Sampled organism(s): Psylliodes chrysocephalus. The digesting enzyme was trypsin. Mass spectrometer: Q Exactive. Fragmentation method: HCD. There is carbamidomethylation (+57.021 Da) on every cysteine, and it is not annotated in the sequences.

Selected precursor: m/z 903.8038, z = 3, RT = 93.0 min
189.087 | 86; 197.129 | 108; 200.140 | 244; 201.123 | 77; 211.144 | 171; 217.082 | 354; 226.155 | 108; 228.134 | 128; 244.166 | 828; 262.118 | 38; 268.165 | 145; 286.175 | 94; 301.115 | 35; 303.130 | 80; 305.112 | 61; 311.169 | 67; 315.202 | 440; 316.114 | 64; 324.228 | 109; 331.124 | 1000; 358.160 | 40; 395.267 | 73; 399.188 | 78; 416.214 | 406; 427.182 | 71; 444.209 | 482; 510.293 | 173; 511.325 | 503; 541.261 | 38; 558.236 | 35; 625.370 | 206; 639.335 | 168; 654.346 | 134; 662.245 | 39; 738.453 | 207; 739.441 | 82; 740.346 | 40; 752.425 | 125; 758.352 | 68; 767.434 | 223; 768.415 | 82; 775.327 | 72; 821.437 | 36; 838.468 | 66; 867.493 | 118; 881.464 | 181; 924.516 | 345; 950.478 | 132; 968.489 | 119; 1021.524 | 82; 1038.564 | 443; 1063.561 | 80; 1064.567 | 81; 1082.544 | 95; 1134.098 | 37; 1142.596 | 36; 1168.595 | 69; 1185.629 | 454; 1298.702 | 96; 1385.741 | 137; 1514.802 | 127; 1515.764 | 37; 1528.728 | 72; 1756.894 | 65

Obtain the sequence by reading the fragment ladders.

For precursor m/z 903.8038 and charge 3+: neutral mass 2708.390 Da.

y ions in order from the C-terminus, measured from water plus a proton (19.018):
y2 244.166: +225.148 = a mass that would fit K + P
y3 315.202: +71.036 = A
y5 511.325: +196.123 = a mass that would fit P + V
y6 625.370: +114.045 = N
y7 738.453: +113.083 = L/I
y8 867.493: +129.040 = E
y9 924.516: +57.023 = G
y10 1038.564: +114.048 = N
y11 1185.629: +147.065 = F
y12 1298.702: +113.073 = L/I
y13 1385.741: +87.039 = S
y14 1514.802: +129.061 = E
Going from the last y ion to the whole peptide (MH+): 1194.59 = a stretch of undetermined residues

b series (read from the N-terminus; start 1.007, a proton):
b2 217.082: +216.075 = a mass that would fit D + T, or E + S
b3 331.124: +114.042 = N
b4 444.209: +113.085 = L/I
b5 541.261: +97.052 = P
b6 654.346: +113.085 = L/I
b7 767.434: +113.088 = L/I
b8 838.468: +71.034 = A
b10 1082.544: +244.076 = a mass that would fit D + E, or M(+15.99) + P

Between the cleavages of b 1082.544 and y 1514.802, by the precursor mass: 113.06 = L/I

Putting the steps together: (216.075 Da)NLPLLA(244.076 Da)LESLFNGELN(196.123 Da)A(225.148 Da). This is not a full sequence. L = Leu or Ile.

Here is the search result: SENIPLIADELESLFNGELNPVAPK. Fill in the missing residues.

216.075 = SE (calculated 216.075)
244.076 = DE (calculated 244.070)
196.123 = PV (calculated 196.121)
225.148 = PK (calculated 225.148)
Calculated mass 2708.391 Da; observed 2708.390 Da.

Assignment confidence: high
Explained peaks: 189.087 a2; 197.129 internal PV; 200.140 internal NI-CO; 201.123 internal SL; 211.144 internal IP; 217.082 b2; 226.155 y2-H2O; 228.134 internal NI; 244.166 y2; 262.118 internal FN; 268.165 internal PVA; 301.115 internal NGE; 303.130 a3; 311.169 internal NPV; 315.202 y3; 316.114 internal ADE; 324.228 internal IPL; 331.124 b3; 358.160 internal DEL; 395.267 internal PLIA; 416.214 a4; 427.182 b4-NH3; 444.209 b4; 510.293 internal PLIAD; 511.325 y5; 541.261 b5; 625.370 y6; 639.335 internal PLIADE; 654.346 b6; 738.453 y7; 767.434 b7; 821.437 b8-NH3; 838.468 b8; 867.493 y8; 924.516 y9; 1021.524 y10-NH3; 1038.564 y10; 1082.544 b10; 1168.595 y11-NH3; 1185.629 y11; 1298.702 y12; 1385.741 y13; 1514.802 y14; 1756.894 y16